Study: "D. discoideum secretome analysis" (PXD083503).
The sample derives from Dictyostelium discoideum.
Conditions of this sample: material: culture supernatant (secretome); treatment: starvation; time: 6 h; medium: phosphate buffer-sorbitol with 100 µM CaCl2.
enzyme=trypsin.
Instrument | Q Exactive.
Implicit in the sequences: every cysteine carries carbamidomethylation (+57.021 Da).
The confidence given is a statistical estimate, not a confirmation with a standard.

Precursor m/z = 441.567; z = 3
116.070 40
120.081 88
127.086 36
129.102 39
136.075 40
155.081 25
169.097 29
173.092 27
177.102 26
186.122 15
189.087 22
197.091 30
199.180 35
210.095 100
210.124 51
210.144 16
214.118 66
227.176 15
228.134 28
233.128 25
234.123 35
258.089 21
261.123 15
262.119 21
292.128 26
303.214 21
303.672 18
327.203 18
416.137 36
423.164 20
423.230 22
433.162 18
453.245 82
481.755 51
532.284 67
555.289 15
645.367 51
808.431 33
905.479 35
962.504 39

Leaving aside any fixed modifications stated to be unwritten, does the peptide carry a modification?
No reportable modification.

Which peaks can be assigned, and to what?
303.21 y2 +RK
532.28 y4 +ND
645.37 y5 +L
808.43 y6 +Y
905.48 y7 +P
453.25 y7 2+
962.50 y8 +G
481.76 y8 2+
555.29 y9 2+ +F
214.12 b2 +VN
129.10 y1-H2O
197.09 b2-NH3
186.12 a2
127.09 internal GP-CO
155.08 internal GP
228.13 internal LN
233.13 internal PY-CO
234.12 internal NF-CO
261.12 internal PY
262.12 internal NF
120.08 Imm-F
136.08 Imm-Y

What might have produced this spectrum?
VNFGPYLNDRK
Posterior probability: 99%